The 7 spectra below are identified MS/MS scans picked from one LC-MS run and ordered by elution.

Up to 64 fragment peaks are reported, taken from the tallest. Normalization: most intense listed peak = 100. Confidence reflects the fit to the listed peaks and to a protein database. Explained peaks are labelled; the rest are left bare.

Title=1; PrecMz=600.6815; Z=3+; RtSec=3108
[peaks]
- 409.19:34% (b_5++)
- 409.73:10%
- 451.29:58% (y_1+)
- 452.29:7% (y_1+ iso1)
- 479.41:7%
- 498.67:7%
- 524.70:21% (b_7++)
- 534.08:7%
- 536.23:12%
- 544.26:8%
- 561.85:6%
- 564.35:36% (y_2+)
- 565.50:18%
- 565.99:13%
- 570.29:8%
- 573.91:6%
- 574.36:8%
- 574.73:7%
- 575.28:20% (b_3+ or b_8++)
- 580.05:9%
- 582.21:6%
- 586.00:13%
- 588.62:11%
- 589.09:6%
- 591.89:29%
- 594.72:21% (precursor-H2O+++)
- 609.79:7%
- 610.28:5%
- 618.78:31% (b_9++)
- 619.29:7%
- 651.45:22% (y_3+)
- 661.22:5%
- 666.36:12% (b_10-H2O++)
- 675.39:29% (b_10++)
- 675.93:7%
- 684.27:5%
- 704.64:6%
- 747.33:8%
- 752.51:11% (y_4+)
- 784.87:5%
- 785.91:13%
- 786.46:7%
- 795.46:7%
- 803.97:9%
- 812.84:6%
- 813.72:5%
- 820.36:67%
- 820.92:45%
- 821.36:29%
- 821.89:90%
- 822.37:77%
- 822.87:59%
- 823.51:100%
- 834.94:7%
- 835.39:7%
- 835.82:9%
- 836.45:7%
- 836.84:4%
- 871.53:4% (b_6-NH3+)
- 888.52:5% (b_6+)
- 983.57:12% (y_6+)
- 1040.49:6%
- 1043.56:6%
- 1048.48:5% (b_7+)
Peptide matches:
  (+304.21)-RGGIEAC(+57.02)TSIK(+304.21) 0.99
Explained intensity: 29%
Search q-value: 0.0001
Order not fixed by the main ion series: R1-E5

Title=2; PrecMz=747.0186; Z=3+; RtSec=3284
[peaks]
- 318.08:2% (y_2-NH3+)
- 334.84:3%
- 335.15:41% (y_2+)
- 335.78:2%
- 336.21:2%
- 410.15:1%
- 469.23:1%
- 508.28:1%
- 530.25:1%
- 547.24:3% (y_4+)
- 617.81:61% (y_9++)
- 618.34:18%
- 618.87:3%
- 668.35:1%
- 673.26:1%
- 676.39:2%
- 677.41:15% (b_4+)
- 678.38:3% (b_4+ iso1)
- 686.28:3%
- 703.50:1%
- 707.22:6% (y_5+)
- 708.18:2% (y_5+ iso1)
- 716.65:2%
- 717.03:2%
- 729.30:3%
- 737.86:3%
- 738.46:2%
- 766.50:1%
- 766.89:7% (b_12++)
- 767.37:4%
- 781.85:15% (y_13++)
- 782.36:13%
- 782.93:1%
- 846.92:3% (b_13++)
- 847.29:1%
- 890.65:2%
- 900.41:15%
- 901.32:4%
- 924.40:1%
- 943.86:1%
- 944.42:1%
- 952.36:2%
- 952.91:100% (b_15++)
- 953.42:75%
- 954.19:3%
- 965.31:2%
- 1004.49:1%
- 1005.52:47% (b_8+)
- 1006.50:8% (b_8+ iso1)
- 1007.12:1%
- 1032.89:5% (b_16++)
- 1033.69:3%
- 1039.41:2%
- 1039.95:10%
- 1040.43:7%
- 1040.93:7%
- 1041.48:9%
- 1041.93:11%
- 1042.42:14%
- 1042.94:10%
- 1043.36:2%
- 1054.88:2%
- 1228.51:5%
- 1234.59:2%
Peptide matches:
  (+304.21)-SGLDAAADLREEC(+57.02)PDC(+57.02)R 0.99
Explained intensity: 55%
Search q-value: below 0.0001
Order not fixed by the main ion series: S1-D4, A5-D8, L9-E12, P14-D15

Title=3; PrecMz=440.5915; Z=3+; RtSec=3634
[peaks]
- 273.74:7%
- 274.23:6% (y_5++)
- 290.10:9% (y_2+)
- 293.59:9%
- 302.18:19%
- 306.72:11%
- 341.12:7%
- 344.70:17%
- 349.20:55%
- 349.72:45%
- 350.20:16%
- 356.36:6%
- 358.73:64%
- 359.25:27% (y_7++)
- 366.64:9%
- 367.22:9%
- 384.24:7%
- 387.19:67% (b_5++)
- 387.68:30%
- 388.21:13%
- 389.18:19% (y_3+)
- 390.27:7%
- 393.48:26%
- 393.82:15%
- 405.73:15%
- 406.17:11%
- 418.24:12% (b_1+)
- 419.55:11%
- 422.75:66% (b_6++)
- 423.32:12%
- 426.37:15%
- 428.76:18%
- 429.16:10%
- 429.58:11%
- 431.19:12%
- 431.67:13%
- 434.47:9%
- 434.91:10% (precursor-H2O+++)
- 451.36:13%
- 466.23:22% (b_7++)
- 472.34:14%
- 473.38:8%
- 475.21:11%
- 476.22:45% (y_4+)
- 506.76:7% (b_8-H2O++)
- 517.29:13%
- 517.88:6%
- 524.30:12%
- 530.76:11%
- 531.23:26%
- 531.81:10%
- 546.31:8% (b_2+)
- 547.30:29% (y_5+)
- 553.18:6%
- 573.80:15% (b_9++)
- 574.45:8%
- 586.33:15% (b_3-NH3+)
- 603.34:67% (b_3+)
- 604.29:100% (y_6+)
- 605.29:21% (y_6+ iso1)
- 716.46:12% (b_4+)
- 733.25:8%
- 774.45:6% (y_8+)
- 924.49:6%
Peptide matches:
  (+304.21)-LQGLGASVDR 0.99
Explained intensity: 46%
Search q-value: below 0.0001
Order not fixed by the main ion series: none

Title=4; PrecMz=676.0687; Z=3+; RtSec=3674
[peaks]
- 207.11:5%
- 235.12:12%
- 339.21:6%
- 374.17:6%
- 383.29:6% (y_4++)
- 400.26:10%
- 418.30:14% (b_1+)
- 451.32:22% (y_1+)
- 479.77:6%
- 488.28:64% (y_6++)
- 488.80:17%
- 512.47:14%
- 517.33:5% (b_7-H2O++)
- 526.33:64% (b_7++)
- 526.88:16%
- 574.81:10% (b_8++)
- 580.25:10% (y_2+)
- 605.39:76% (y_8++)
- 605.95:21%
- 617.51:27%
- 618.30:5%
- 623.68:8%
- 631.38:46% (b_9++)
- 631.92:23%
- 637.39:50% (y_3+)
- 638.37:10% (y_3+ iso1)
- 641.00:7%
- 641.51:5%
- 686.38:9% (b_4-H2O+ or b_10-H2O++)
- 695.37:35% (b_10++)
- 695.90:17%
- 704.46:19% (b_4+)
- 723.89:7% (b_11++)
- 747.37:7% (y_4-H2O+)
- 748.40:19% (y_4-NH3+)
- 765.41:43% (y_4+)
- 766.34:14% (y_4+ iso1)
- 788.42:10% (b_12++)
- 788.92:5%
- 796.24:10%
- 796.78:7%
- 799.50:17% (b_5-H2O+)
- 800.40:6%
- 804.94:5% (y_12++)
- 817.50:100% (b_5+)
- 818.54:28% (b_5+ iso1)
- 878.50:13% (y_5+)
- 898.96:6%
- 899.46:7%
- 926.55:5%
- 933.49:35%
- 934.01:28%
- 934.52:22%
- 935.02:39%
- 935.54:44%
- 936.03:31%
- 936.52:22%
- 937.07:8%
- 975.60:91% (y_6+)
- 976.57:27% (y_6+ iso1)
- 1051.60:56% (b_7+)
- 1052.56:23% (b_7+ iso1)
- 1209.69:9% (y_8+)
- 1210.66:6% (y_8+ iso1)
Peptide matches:
  (+304.21)-IQGTIPHPIQGEK(+304.21) 0.99
Explained intensity: 66%
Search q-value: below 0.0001
Order not fixed by the main ion series: Q2-T4, P6-H7

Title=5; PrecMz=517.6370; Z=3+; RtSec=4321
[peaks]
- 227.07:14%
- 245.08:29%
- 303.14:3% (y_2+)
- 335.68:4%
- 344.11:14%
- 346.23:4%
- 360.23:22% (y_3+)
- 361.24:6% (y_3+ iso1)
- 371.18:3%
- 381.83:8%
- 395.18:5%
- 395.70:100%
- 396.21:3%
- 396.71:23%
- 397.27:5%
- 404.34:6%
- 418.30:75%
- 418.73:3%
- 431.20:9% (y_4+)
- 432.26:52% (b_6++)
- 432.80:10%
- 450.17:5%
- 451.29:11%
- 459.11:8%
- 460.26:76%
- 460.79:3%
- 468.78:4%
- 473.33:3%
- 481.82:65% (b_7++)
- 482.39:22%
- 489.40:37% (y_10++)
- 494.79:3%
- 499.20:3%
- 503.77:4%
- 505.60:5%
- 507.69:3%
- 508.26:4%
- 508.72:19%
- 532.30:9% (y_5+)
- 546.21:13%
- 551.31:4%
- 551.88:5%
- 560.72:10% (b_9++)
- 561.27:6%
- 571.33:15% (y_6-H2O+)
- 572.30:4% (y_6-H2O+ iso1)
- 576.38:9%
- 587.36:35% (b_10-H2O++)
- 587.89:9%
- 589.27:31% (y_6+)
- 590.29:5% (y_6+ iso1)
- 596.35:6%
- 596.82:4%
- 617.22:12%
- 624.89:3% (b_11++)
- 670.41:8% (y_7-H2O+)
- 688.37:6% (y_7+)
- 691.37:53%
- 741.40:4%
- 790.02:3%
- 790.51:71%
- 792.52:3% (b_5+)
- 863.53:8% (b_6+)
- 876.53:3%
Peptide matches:
  (+304.21)-GIVFAAVGTAGQR 0.90
Explained intensity: 33%
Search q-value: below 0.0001
Order not fixed by the main ion series: G1-V3, F4-A5, Q12-R13

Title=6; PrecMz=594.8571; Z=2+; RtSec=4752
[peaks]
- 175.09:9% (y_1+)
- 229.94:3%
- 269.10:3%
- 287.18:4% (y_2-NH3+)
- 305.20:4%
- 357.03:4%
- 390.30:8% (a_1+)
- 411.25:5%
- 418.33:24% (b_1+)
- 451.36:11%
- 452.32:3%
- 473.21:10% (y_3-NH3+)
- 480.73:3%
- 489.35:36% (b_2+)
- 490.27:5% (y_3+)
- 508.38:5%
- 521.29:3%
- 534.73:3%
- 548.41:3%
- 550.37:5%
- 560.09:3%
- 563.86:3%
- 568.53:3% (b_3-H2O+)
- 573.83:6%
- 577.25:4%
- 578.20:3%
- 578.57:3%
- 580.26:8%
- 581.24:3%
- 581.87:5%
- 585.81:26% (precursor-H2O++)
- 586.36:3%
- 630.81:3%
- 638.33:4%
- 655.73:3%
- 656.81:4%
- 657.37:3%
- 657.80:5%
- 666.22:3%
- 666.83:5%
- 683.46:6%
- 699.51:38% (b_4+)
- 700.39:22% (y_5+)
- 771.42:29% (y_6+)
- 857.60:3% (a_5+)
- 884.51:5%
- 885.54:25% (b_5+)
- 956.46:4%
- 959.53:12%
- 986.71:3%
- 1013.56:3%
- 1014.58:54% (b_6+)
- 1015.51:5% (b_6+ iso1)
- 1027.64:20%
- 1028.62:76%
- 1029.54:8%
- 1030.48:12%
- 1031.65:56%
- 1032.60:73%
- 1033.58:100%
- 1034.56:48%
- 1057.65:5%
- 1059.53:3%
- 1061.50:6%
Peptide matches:
  (+304.21)-LAPLWER 0.99
Explained intensity: 35%
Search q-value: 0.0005
Order not fixed by the main ion series: P3-L4

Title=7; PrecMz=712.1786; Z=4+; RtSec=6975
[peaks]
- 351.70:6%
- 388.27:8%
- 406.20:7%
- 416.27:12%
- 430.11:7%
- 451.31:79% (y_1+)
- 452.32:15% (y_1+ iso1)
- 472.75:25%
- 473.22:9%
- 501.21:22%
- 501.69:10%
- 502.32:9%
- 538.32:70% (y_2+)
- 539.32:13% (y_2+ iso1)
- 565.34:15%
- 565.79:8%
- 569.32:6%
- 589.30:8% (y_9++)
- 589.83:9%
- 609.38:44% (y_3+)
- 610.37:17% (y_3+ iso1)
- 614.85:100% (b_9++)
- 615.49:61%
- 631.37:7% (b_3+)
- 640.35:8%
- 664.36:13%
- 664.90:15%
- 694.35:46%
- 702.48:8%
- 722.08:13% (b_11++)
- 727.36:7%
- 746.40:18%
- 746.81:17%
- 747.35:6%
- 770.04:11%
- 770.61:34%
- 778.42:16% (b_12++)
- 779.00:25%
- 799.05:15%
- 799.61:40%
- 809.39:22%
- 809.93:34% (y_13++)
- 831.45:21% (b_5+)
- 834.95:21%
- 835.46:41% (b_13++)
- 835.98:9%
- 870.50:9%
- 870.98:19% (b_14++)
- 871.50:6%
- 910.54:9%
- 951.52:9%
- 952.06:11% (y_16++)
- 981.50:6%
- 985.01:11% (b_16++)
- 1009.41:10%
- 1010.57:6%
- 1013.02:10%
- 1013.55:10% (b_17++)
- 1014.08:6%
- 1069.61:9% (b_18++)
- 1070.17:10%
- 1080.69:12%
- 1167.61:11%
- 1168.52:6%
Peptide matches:
  (+304.21)-VQVAELGQVVDLLAEVGLVASK(+304.21) 0.90
Explained intensity: 46%
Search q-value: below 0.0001
Order not fixed by the main ion series: V1-V3, A4-E5, G7-V9, V10-D11, E15-V16

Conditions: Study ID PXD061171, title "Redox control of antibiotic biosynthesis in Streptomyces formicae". Sample source (organism): Streptomyces formicae. enzyme=trypsin. Fragmentation: CID; instrument: Orbitrap Eclipse. The fragment scans are low resolution (about ±0.5 m/z).